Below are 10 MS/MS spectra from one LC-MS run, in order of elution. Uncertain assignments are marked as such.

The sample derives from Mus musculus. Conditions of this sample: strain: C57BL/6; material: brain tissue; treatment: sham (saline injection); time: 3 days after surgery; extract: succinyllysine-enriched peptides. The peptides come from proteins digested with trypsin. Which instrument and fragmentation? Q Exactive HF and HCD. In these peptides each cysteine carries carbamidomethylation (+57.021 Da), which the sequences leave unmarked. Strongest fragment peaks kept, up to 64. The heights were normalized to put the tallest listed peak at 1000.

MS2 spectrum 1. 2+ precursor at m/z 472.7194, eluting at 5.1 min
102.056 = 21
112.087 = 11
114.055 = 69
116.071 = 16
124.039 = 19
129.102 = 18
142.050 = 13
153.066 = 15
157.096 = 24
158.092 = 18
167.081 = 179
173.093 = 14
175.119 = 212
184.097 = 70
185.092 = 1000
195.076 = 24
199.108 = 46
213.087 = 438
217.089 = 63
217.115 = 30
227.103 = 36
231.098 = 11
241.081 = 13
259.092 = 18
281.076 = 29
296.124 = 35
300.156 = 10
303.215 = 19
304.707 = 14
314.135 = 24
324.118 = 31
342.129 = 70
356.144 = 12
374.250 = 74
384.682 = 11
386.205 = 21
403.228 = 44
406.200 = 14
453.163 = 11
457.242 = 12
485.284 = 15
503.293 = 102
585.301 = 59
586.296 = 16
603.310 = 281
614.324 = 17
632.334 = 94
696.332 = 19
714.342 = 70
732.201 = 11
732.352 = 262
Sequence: [Gln->pyro-Glu]-QTEEAIDR
Posterior probability: 65%
Fragment ions: {"175.119": "y(1) +R", "403.228": "y(3) +ID", "603.310": "y(5) +EA", "732.352": "y(6) +E", "213.087": "b(2) +[Gln->pyro-Glu]-QT", "342.129": "b(3) +E", "158.092": "y(1)-NH3", "386.205": "y(3)-NH3", "457.242": "y(4)-NH3", "585.301": "y(5)-H2O", "714.342": "y(6)-H2O", "195.076": "b(2)-H2O", "324.118": "b(3)-H2O", "453.163": "b(4)-H2O", "185.092": "a(2)", "314.135": "a(3)", "231.098": "int TE", "241.081": "int EE-H2O", "259.092": "int EE", "300.156": "int AID", "102.056": "immonium E", "112.087": "immonium R-NH3"}

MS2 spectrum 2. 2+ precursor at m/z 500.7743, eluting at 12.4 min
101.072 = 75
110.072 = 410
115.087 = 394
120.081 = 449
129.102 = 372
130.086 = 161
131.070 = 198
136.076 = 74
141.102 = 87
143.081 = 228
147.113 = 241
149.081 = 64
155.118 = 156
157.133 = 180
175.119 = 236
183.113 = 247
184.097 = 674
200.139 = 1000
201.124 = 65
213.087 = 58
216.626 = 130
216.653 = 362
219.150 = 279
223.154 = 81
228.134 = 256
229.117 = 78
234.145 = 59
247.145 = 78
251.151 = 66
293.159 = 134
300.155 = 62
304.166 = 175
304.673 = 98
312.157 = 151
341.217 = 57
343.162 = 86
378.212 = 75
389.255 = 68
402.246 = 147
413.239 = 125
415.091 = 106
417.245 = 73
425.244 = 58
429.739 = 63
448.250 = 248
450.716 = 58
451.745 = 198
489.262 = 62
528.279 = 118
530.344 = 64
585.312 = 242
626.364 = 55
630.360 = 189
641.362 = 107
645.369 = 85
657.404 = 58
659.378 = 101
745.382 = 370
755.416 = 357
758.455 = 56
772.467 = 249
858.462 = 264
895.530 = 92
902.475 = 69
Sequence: AALDK[Succinyl]NLR
Posterior probability: 80%
Fragment ions: {"175.119": "y(1) +R", "402.246": "y(3) +NL", "630.360": "y(4) +K[Succinyl]", "745.382": "y(5) +D", "858.462": "y(6) +L", "429.739": "y(6)++", "143.081": "b(2) +AA", "300.155": "b(5)++ +LDK[Succinyl]", "115.087": "a(2)"}

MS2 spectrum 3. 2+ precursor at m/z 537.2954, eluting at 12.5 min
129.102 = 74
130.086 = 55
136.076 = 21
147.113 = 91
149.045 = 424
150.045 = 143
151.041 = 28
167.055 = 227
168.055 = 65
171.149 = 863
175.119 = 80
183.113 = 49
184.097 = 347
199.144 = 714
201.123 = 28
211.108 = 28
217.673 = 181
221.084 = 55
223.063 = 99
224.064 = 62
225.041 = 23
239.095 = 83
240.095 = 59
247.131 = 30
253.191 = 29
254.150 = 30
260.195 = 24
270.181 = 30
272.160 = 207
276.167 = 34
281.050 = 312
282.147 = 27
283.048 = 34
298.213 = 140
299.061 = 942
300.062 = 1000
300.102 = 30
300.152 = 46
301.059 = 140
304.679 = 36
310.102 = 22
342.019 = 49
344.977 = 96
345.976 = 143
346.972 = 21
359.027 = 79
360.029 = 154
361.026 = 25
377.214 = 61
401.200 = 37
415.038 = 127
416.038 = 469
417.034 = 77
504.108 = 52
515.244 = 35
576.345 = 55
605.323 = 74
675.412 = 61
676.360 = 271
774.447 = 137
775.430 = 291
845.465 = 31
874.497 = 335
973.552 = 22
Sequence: K[Succinyl]ATADNLIK
Posterior probability: 50%
Fragment ions: {"147.113": "y(1) +K", "260.195": "y(2) +I", "774.447": "y(7)", "845.465": "y(8) +A", "300.152": "b(2) +K[Succinyl]A", "401.200": "b(3) +T", "129.102": "y(1)-H2O", "130.086": "y(1)-NH3", "282.147": "b(2)-H2O", "201.123": "a(1)", "272.160": "a(2)"}

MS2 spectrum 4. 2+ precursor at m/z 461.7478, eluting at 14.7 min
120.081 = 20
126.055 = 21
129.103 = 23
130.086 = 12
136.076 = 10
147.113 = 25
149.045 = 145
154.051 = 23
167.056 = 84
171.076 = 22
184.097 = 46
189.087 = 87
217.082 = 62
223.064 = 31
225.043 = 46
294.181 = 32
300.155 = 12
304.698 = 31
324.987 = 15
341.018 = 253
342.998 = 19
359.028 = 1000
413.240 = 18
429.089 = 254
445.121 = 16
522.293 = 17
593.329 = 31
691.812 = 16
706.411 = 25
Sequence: SELAK[Succinyl]FK
Posterior probability: 90%
Bond coverage: 5 of 6
Fragment ions: {"147.113": "y(1) +K", "294.181": "y(2) +F", "522.293": "y(3) +K[Succinyl]", "593.329": "y(4) +A", "706.411": "y(5) +L", "217.082": "b(2) +SE", "129.103": "y(1)-H2O", "130.086": "y(1)-NH3", "189.087": "a(2)", "120.081": "immonium F"}

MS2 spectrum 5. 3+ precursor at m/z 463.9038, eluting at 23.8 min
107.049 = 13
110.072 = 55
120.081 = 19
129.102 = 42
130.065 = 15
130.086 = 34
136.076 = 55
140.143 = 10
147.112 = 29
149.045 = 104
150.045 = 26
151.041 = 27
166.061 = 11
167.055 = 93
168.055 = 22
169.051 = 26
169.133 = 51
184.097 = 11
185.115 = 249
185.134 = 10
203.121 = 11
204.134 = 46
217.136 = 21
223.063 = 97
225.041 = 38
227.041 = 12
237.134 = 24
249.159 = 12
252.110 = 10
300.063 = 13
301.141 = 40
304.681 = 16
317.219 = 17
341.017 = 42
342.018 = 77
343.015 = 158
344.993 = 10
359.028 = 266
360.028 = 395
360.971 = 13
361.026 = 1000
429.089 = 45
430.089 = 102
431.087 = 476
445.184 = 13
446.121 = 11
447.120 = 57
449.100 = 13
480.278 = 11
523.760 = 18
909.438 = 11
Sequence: LMVHNWEYLGK
Posterior probability: 90%
Bond coverage: 6 of 10
Fragment ions: {"147.112": "y(1) +K", "204.134": "y(2) +G", "317.219": "y(3) +L", "480.278": "y(4) +Y", "909.438": "y(7) +NWE", "523.760": "y(8)++ +H", "129.102": "y(1)-H2O", "130.086": "y(1)-NH3", "217.136": "a(2)", "110.072": "immonium H", "136.076": "immonium Y"}

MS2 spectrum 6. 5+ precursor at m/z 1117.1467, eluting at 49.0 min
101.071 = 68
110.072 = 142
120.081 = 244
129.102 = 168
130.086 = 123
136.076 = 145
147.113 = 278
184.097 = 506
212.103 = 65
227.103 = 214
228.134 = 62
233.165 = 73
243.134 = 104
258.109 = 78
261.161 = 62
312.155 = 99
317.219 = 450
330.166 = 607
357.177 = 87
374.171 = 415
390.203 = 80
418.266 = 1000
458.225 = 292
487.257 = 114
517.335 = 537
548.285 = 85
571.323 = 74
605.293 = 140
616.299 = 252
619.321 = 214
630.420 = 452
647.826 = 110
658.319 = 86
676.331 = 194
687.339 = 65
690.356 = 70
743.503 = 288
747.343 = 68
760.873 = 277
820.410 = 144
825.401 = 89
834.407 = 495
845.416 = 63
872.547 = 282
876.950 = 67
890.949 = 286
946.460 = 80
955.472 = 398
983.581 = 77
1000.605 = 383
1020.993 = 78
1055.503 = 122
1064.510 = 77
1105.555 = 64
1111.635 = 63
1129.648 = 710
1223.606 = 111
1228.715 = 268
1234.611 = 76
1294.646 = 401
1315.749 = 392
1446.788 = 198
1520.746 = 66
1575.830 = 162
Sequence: unidentified

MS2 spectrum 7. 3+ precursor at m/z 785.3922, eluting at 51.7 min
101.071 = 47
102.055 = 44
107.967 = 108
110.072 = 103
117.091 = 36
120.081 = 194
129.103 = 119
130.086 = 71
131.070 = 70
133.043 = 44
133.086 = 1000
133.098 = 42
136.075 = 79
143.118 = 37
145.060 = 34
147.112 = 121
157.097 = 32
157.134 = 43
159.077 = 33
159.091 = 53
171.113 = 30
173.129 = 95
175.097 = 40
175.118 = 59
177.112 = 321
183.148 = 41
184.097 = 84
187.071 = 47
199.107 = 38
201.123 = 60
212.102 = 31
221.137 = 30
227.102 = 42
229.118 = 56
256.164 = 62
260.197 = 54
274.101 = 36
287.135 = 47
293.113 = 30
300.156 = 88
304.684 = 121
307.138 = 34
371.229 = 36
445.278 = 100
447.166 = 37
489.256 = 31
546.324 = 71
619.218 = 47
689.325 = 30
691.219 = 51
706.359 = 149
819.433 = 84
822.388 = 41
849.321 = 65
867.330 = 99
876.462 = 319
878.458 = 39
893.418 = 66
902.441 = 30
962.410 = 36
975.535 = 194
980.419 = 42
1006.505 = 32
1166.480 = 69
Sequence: not identified

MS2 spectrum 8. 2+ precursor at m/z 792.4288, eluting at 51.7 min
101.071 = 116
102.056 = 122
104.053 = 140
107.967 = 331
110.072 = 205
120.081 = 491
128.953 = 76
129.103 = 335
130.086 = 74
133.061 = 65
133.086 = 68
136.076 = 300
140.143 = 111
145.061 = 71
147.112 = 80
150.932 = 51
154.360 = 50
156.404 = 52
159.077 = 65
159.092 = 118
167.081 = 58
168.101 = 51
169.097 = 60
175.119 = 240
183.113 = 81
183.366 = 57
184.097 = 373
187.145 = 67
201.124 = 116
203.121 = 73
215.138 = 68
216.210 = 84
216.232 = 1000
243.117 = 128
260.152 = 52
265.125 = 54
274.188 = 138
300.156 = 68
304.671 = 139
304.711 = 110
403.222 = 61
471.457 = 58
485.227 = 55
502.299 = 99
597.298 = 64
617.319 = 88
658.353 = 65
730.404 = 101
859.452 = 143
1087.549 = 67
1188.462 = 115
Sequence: unassigned

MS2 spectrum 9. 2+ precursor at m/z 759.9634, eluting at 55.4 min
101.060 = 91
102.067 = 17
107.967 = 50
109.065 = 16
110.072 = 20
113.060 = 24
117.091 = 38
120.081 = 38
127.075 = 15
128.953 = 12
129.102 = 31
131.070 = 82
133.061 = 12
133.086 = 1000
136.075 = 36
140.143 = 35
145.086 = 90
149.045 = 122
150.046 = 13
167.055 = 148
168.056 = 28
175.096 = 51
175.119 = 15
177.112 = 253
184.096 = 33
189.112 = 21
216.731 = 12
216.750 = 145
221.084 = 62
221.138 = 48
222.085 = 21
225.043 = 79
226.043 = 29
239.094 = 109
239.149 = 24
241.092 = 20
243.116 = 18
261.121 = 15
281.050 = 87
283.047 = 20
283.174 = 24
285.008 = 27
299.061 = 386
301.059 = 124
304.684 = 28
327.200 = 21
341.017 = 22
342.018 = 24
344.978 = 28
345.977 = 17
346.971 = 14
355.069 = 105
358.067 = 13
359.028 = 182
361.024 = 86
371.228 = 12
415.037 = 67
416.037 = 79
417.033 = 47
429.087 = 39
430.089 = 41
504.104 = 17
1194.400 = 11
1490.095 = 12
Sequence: no reliable match

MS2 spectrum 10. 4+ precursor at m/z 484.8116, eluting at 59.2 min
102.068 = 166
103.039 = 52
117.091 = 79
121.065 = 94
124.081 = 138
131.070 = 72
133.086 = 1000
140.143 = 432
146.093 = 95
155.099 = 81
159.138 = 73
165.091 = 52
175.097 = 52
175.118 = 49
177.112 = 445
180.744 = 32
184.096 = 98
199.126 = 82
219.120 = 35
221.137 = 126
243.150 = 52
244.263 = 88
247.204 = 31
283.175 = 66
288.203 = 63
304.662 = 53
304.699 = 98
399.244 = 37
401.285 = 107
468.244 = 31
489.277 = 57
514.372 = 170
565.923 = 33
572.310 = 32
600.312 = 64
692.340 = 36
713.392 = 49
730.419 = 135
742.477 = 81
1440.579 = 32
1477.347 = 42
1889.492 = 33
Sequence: none found